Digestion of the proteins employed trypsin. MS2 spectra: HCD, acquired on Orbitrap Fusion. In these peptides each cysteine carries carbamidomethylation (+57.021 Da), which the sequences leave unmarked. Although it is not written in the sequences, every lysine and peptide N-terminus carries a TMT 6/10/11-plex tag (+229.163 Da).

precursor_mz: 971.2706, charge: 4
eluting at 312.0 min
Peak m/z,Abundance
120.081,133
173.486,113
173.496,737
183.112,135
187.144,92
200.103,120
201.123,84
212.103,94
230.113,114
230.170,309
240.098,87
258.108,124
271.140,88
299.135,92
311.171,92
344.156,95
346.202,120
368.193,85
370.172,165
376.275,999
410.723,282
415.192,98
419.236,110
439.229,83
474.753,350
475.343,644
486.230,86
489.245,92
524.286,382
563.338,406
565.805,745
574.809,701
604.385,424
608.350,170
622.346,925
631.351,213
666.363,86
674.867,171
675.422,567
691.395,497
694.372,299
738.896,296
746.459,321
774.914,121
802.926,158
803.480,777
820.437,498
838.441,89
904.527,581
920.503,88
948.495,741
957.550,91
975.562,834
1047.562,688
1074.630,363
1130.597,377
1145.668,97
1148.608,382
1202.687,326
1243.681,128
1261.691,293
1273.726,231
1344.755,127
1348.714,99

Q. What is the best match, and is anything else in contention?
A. YGIQEQVTISGAAGAAASVSASAAFAAGAVATGAAEVK [99%]

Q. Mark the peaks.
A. 376.28 = y1; 975.56 = y8; 803.48 = y6; 948.50 = b6; 1047.56 = b7; 475.34 = y2; 904.53 = y7; 675.42 = y4; 820.44 = b5; 691.40 = b4; 604.39 = y3; 563.34 = b3; 1148.61 = b8; 1130.60 = b8-H2O; 1074.63 = y9; 1202.69 = y11; 746.46 = y5; 230.17 = cleaved tag; 1261.69 = b9; 1273.73 = y12; 183.11 = internal VT-H2O; 120.08 = imm(F); 1243.68 = b9-H2O; 1344.76 = y13; 258.11 = internal QE; 200.10 = internal GAA; 230.11 = internal AAS; 1348.71 = b10; 1145.67 = y10; 212.10 = internal AAS-H2O; 957.55 = y8-H2O; 271.14 = internal AAGA; 920.50 = a6; 240.10 = internal QE-H2O; 201.12 = internal VT

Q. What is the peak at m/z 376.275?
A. The annotation at m/z 376.275 is y1, which stands for the last residue (K), charge 1+.

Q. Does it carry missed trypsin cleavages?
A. None were missed.

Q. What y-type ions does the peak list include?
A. y1, y2, y3, y4, y5, y6, y7, y8, y9, y10, y11, y12 and y13.